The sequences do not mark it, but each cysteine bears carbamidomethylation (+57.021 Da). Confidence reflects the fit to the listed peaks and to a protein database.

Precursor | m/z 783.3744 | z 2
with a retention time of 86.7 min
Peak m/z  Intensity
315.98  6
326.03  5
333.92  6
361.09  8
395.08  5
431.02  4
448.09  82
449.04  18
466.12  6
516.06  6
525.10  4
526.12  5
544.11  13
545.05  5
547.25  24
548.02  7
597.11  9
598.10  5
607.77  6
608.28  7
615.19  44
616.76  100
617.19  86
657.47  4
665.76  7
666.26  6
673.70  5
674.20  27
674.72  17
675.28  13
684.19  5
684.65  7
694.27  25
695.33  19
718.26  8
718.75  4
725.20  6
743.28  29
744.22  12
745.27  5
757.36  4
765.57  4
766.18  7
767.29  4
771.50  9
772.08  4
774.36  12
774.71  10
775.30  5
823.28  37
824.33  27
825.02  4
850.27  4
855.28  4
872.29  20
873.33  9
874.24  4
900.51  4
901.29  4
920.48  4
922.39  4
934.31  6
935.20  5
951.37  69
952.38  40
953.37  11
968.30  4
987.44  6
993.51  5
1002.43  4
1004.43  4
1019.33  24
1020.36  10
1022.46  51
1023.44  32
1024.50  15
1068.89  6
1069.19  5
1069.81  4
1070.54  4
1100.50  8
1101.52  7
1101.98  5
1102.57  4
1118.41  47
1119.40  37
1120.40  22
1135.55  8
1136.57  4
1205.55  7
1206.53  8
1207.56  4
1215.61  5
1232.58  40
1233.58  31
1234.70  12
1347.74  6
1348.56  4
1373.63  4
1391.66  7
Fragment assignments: b3-H2O = 315.98; y2 = 361.09; y3 = 448.09; y3 isotope = 449.04; b5-H2O = 526.12; b5 = 544.11; b5 isotope = 545.05; y4 = 547.25; b6-H2O = 597.11; b6-H2O isotope = 598.10; b6 = 615.19; y10^2+ = 616.76; y11^2+ = 674.20; y5 = 694.27; b7-H2O = 725.20; b7 = 743.28; b7 isotope = 744.22; precursor-H2O^2+ = 774.36; y6 = 823.28; b8-NH3 = 855.28; b8 = 872.29; b8 isotope = 873.33; y7-NH3 = 934.31; y7 = 951.37; y7 isotope = 952.38; b9-NH3 = 1002.43; y8-H2O = 1004.43; b9 = 1019.33; b9 isotope = 1020.36; y8 = 1022.46; y8 isotope = 1023.44; b10-H2O = 1100.50; b10 = 1118.41; b10 isotope = 1119.40; y9 = 1135.55; y9 isotope = 1136.57; b11 = 1205.55; y10-NH3 = 1215.61; y10 = 1232.58; y10 isotope = 1233.58; b12-H2O = 1373.63; b12 = 1391.66
First choice: MSDPLAQEFVSWR
Est. probability: 99%
PTMs: none | Chemical formula: C70H104N18O21S | Calculated monoisotopic mass: 1564.7344 Da | Precursor error: -0.1 ppm | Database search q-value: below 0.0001 | Residues the ladder does not order: M1-S2

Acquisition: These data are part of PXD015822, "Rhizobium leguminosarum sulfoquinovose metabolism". Species sampled: Rhizobium cf. leguminosarum. Experimental condition: material: whole cell lysate; treatment: sulfoquinovose. Enzyme used for proteolysis: trypsin. Peptides were fragmented with CID and the spectra were recorded on LTQ Orbitrap Elite. Fragment m/z values are accurate only to about 0.5.